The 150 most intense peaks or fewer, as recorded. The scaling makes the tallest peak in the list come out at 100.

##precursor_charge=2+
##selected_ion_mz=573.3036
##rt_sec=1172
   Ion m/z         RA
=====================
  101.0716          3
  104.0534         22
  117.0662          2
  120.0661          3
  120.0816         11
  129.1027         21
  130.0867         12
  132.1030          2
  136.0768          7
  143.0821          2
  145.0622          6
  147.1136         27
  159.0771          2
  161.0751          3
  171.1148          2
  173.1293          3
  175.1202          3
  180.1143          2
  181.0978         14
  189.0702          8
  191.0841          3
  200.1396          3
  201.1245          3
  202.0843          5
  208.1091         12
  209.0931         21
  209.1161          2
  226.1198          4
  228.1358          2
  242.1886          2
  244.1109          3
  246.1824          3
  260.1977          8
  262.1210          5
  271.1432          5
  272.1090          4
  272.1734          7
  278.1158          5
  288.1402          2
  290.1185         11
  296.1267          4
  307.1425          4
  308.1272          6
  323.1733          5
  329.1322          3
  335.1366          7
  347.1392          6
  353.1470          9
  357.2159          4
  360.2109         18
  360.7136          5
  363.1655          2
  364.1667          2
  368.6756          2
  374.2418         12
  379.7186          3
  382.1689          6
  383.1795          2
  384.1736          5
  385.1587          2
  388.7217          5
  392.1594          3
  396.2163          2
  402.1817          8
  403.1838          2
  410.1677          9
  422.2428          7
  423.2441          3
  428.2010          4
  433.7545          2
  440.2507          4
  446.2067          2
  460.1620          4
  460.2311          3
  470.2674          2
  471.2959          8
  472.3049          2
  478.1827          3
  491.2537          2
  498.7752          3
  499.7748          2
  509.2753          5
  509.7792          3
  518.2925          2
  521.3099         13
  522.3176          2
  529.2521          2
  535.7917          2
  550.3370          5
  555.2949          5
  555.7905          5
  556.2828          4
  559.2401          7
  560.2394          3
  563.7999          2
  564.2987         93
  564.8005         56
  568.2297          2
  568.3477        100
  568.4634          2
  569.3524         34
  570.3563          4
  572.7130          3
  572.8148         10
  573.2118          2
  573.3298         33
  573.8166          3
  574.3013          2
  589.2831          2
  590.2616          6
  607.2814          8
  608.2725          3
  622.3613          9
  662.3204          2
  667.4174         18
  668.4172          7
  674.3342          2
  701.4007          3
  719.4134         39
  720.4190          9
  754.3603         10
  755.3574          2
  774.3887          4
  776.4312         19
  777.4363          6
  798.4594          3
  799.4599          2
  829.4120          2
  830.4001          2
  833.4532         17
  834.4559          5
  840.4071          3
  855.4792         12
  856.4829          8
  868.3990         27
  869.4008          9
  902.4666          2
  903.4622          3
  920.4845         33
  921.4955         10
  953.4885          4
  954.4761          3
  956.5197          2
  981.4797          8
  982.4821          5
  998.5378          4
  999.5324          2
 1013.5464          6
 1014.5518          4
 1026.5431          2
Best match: QPSGGPTFNIK (0.99)
Mods: none
Elemental formula: C51H80N14O16
Mass error: +4.3 ppm
From protein: Formate--tetrahydrofolate ligase (fhs, A0A1M6DXT7)
Location: 103-113
Neutral mass: 1144.593 Da
Order taken from the database: none
Peak labels: 564.30 [precursor-H2O++]; 564.80 [precursor-H2O++ M+1]; 719.41 [y6+]; 920.48 [y9+]; 147.11 [y1+]; 868.40 [b9-H2O+]; 129.10 [y1-H2O+]; 209.09 [b2-NH3+]; 776.43 [y7+]; 360.21 [y6++]; 833.45 [y8+]; 521.31 [y4+]; 130.09 [y1-NH3+]; 374.24 [y3+]; 208.11 [b2-H2O+]; 120.08 [immonium F]; 921.50 [y9+ M+1]; 754.36 [b8-H2O+]; 410.17 [b5-NH3+]; 353.15 [b4-NH3+]; 622.36 [y5+]; 869.40 [b9-H2O+ M+1]; 720.42 [y6+ M+1]; 981.48 [b10-H2O+]; 260.20 [y2+]; 607.28 [b7-H2O+]; 777.44 [y7+ M+1]; 145.06 [SG internal]; 202.08 [SGG internal]; 360.71 [y6++ M+1]; 262.12 [FN internal]; 509.28 [y10++]; 982.48 [b10-H2O+ M+1]; 834.46 [y8+ M+1]; 388.72 [y7++]; 296.13 [b3-NH3+]; 357.22 [y3-NH3+]; 226.12 [b2+]; 509.78 [y10++ M+1]; 379.72 [y7-H2O++]; 701.40 [y6-H2O+]; 608.27 [b7-NH3+]; 101.07 [a1+]; 200.14 [NI-CO internal]; 903.46 [y9-NH3+]; 117.07 [SG-CO internal]; 522.32 [y4+ M+1]; 755.36 [b8-H2O+ M+1]; 902.47 [y9-H2O+]; 228.14 [NI internal]; 242.19 [y2-H2O+]; 363.17 [TFN internal]
Likely interfering peptide: MGTGMVPPQVK/2 at m/z 572.80, with 189.07 [b2+]; 246.18 [y2+]; 290.12 [b3+]; 347.14 [b4+]; 471.30 [y4+]; 478.18 [b5+]; 568.35 [y5+]; 667.42 [y6+]; 798.46 [y7+]; 855.48 [y8+]; 1013.55 [y10+]

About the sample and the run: The origin of the sample is Desulfofundulus sp. TPOSR. Conditions of this sample: strain: TPOSR (DSM 110707); genome: GCF_011393055.1; material: cells; treatment: methanol (20 mM) as electron donor; time: mid-exponential phase. Enzymatic digestion was performed using trypsin. How were the spectra acquired? On Orbitrap Exploris 480, using HCD.